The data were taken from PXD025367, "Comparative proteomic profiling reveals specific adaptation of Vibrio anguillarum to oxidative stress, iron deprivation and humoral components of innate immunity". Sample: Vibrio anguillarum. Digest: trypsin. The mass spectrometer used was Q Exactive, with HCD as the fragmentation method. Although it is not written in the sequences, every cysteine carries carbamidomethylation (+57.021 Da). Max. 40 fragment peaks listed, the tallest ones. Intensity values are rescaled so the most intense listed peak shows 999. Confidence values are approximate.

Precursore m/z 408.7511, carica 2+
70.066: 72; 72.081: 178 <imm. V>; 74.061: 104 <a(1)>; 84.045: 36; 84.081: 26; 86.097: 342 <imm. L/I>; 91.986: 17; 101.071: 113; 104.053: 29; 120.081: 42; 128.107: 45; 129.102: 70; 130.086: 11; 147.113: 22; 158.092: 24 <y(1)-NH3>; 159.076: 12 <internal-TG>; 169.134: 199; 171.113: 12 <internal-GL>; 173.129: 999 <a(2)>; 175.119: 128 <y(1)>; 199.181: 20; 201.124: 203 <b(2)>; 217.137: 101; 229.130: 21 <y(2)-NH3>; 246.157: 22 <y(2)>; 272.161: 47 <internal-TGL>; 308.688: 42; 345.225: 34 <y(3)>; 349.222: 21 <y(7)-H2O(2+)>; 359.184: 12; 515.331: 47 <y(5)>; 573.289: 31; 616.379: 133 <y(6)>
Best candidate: TVTGLVAR (near certain, 99%)
Mods: none
Formula: C35H65N11O11
Calculated mass: 815.4865 Da
Precursor mass error: +1.4 ppm
Explained intensity: 72%
Source protein: Phosphoribosylformylglycinamidine synthase (purL, A0AAW4AUM6)
Taxon: Vibrio anguillarum
Neutral mass: 815.488 Da